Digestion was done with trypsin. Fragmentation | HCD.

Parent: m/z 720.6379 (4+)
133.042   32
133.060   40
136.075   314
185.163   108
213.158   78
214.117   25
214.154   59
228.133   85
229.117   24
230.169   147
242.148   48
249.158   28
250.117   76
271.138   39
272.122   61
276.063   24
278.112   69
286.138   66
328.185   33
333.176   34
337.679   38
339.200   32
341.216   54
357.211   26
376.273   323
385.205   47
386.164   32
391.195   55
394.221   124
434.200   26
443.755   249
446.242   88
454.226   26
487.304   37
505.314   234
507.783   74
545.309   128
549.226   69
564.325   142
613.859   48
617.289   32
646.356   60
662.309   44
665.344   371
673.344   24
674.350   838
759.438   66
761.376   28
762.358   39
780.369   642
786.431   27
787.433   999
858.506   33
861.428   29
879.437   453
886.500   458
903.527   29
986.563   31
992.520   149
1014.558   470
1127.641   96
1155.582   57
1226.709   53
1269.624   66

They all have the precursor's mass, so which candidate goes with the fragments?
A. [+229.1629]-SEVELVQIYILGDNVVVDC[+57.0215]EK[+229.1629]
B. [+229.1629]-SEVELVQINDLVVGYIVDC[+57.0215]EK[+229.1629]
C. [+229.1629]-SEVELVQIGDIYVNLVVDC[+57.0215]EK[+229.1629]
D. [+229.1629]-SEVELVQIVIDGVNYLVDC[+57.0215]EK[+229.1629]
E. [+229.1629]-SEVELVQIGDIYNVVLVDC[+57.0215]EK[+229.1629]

Best fit: D
The matched b and y ions number 13 for A, 15 for B, 13 for C, 17 for D and 14 for E.

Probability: 99%
Identified fragments: y1 (376.27), y2 (505.31), y3 (665.34), y3++ (333.18), y4 (780.37), y5 (879.44), y6 (992.52), y7 (1155.58), y8 (1269.62), b2 (446.24), b3 (545.31), b4 (674.35), b5 (787.43), b6 (886.50), b7 (1014.56), b8 (1127.64), b9 (1226.71), y2-H2O (487.30), y4-H2O (762.36), y5-H2O (861.43), a4 (646.36), a5 (759.44), a6 (858.51), a7 (986.56), int(LV-CO) (185.16), int(LV) (213.16), int(VN) (214.12), int(QI-CO) (214.15), int(VQ) (228.13), int(EV) (229.12), int(QI) (242.15), int(NY-CO) (250.12), int(GVN) (271.14), int(DGV) (272.12), int(DC[+57.0215]) (276.06), int(NY) (278.11), int(IDG) (286.14), int(VID) (328.19), int(LVQ) (341.22), int(VIDG) (385.21), int(DGVN) (386.16), int(NYL) (391.20), int(GVNY) (434.20), imm C(cam) (133.04), imm Y (136.08), tag ion (230.17)